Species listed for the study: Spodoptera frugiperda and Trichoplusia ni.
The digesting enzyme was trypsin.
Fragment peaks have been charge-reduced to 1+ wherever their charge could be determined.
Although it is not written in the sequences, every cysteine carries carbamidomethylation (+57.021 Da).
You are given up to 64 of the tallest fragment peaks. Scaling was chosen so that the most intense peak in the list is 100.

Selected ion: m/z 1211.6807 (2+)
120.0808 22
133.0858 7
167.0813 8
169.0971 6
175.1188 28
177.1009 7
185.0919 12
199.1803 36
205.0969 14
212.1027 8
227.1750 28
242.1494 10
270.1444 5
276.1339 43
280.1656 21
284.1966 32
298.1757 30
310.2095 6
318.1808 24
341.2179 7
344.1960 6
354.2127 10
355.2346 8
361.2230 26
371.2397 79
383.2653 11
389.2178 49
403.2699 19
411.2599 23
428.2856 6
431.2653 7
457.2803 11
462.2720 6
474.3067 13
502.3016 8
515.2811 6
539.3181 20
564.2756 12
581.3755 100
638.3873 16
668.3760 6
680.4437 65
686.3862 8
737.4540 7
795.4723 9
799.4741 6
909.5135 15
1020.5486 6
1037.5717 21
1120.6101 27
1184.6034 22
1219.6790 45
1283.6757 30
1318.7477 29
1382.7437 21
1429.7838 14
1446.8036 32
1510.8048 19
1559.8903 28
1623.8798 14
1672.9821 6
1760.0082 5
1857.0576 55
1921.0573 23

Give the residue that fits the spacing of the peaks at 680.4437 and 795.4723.
The gap comes to 115.0286. The residue that fits is aspartate (D), residue mass 115.0269.

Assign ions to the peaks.
| m/z | ion |
|---|---|
| 175.1188 | y1+ +R |
| 371.2397 | y3+ +PV |
| 581.3755 | y5+ +PI |
| 680.4437 | y6+ +V |
| 795.4723 | y7+ +D |
| 909.5135 | y8+ +N |
| 1037.5717 | y9+ +Q |
| 1184.6034 | y10+ +M[+15.9949] |
| 1283.6757 | y11+ +V |
| 1382.7437 | y12+ +V |
| 1510.8048 | y13+ +Q |
| 1623.8798 | y14+ +L |
| 1921.0573 | y17+ +PSL |
| 227.1750 | b2+ +II |
| 284.1966 | b3+ +G |
| 431.2653 | b4+ +F |
| 502.3016 | b5+ +A |
| 686.3862 | b7+ +PS |
| 799.4741 | b8+ +L |
| 354.2127 | y3-NH3+ |
| 1020.5486 | y9-NH3+ |
| 1120.6101 | y10-CH4SO+ |
| 1219.6790 | y11-CH4SO+ |
| 1318.7477 | y12-CH4SO+ |
| 1446.8036 | y13-CH4SO+ |
| 1559.8903 | y14-CH4SO+ |
| 1672.9821 | y15-CH4SO+ |
| 1760.0082 | y16-CH4SO+ |
| 1857.0576 | y17-CH4SO+ |
| 668.3760 | b7-H2O+ |
| 199.1803 | a2+ |
| 403.2699 | a4+ |
| 474.3067 | a5+ |
| 167.0813 | int PS-H2O |
| 169.0971 | int AP |
| 177.1009 | int GF-CO |
| 185.0919 | int PS |
| 205.0969 | int GF |
| 242.1494 | int LQ |
| 276.1339 | int GFA |
| 280.1656 | int PSL-H2O |
| 298.1757 | int PSL |
| 310.2095 | int VPI |
| 318.1808 | int IGF |
| 341.2179 | int LQV |
| 355.2346 | int LLQ |
| 389.2178 | int IGFA |
| 411.2599 | int PSLL |
| 539.3181 | int PSLLQ |
| 638.3873 | int PSLLQV |
| 120.0808 | immonium F |

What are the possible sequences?
IIGFAPSLLQVVM[+15.9949]QNDVPIPVR (almost certain, 99%)

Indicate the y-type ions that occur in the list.
y1, y3, y5, y6, y7, y8, y9, y10, y11, y12, y13, y14 and y17.

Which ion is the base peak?
You are looking at y5+ at m/z 581.3755, which corresponds to the last 5 residues (PIPVR), charge 1+.

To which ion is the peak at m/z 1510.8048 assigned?
Ion: y13+. m/z: 1510.8048. Corresponds to the last 13 residues (QVVMQNDVPIPVR), charge 1+.

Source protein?
Importin-7 isoform X1 (LOC118279335, A0A9R0DII1, Spodoptera frugiperda), residues 32 to 53 (shared; other genes: 2).